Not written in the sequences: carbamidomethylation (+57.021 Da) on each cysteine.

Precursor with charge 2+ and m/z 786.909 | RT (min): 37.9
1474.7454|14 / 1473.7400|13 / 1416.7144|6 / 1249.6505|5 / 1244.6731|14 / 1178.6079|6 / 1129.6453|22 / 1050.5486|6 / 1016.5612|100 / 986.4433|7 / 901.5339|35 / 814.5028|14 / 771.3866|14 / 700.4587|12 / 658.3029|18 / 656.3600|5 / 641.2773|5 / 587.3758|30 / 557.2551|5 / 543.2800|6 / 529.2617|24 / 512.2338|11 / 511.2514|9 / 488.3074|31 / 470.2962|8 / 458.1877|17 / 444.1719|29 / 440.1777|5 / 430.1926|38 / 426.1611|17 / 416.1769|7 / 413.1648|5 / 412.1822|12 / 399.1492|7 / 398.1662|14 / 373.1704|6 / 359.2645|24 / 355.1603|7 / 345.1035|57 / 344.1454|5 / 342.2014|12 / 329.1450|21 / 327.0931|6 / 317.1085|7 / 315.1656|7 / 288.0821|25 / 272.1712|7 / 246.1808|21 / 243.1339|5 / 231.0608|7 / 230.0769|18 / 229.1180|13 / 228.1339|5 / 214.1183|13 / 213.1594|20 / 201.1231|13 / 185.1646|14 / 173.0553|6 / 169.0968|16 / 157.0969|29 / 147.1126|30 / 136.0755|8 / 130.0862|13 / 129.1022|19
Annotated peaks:
- 1016.5612: y9
- 345.1035: internal-GGDD
- 430.1926: internal-IDSN
- 901.5339: y8
- 488.3074: y4
- 147.1126: y1
- 587.3758: y5
- 157.0969: b2
- 444.1719: b5
- 288.0821: internal-GDD
- 529.2617: a6
- 359.2645: y3
- 1129.6453: y10
- 329.1450: b4
- 246.1808: y2
- 213.1594: internal-IV
- 129.1022: a2
- 230.0769: internal-GGD
- 426.1611: b5-H2O
- 1474.7454: y14 isotope
- 814.5028: y7
- 185.1646: internal-IV-CO
- 1244.6731: y11
- 130.0862: y1-NH3
- 229.1180: internal-DI
- 1473.7400: y14
- 201.1231: internal-DI-CO
- 214.1183: b3
- 342.2014: internal-IVE
- 700.4587: y6
- 470.2962: y4-H2O
- 416.1769: a5
- 315.1656: internal-SNI
- 986.4433: b10
- 231.0608: internal-DD
- 317.1085: internal-DSN
- 1416.7144: y13
- 173.0553: internal-GD
- 228.1339: internal-NI
- 243.1339: internal-EL
- 557.2551: b6
- 344.1454: internal-DDI
Top candidate: VGGDDIDSNIVELVK, high
Modified residues: none
Formula: C67H113N17O26
Calculated mass: 1571.8043 Da
Bond coverage: 14 of 14
Source protein: Cell shape-determining protein MreB (mreB, A0A842YPQ8)
Position in protein: 195-209
Neutral mass: 1571.803 Da
Residues whose order the peaks leave open: none

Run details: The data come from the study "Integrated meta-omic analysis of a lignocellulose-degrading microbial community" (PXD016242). Conditions of this sample: organism: SEM1b microbial consortium (Ruminiclostridium thermocellum, Coprothermobacter proteolyticus, Methanothermobacter thermautotrophicus and others); material: cells from culture; medium: spruce cellulose medium; time: 13 h. Protease for the digest: trypsin. The instrument was Q Exactive, and the fragmentation method was HCD.